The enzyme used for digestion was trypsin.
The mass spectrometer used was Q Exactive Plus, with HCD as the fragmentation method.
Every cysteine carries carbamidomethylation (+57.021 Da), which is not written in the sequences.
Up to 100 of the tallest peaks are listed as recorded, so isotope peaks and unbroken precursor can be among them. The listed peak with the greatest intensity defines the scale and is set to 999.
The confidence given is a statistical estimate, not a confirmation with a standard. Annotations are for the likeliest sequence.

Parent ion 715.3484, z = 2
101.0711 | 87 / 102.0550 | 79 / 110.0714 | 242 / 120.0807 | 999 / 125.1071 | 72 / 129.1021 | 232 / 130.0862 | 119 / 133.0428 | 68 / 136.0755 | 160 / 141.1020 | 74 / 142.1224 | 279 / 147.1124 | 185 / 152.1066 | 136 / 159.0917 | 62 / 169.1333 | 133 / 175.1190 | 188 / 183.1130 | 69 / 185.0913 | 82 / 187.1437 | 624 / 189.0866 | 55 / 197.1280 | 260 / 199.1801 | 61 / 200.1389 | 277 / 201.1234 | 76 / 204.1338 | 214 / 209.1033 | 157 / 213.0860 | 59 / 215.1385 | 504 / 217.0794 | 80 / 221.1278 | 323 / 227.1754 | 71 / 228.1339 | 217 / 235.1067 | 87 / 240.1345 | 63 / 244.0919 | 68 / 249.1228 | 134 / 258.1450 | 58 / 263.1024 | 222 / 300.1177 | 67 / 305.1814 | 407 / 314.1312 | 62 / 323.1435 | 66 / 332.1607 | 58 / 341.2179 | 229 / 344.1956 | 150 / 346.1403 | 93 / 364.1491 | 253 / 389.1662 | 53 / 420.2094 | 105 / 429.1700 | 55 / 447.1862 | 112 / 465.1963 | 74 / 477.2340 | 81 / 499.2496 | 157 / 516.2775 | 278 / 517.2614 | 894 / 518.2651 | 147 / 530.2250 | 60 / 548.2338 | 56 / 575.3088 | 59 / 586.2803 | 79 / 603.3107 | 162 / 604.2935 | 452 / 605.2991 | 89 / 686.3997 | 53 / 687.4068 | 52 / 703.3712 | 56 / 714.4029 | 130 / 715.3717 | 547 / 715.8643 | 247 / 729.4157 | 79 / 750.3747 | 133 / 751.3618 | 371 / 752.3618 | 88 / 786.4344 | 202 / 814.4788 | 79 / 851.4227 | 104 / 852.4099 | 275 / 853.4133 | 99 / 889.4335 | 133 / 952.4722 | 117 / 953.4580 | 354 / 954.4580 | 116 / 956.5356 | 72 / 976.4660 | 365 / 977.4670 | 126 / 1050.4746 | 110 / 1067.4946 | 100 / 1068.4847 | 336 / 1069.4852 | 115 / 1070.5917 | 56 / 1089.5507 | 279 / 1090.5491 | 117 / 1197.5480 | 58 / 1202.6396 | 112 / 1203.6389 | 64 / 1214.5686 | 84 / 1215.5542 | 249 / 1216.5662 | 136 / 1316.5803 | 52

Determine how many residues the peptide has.
Residue count: 13.

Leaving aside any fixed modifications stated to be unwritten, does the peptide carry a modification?
Yes. On the peptide: deamidation on N10.

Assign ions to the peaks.
120.0807 imm F | 129.1021 y1-H2O | 130.0862 y1-NH3 | 147.1124 y1 | 185.0913 SP internal | 187.1437 a2 | 197.1280 b2-H2O | 204.1338 y2 | 213.0860 PN[+0.9840] internal | 215.1385 b2 | 221.1278 TF-CO internal | 235.1067 FS internal | 249.1228 TF internal | 263.1024 FD internal | 300.1177 SPN[+0.9840] internal | 305.1814 y3 | 332.1607 FSP internal | 344.1956 b3-H2O | 346.1403 TFD-H2O internal | 364.1491 TFD internal | 420.2094 y4 | 447.1862 FSPN[+0.9840] internal | 465.1963 TFDT internal | 477.2340 b4 | 499.2496 y5-H2O | 517.2614 y5 | 518.2651 y5 isotope | 586.2803 y6-H2O | 604.2935 y6 | 605.2991 y6 isotope | 751.3618 y7 | 752.3618 y7 isotope | 852.4099 y8 | 853.4133 y8 isotope | 953.4580 y9 | 954.4580 y9 isotope | 1050.4746 y10-H2O | 1068.4847 y10 | 1069.4852 y10 isotope | 1197.5480 y11-H2O | 1215.5542 y11 | 1216.5662 y11 isotope

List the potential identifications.
LTFDTTFSPN[+0.9840]TGK (almost certain)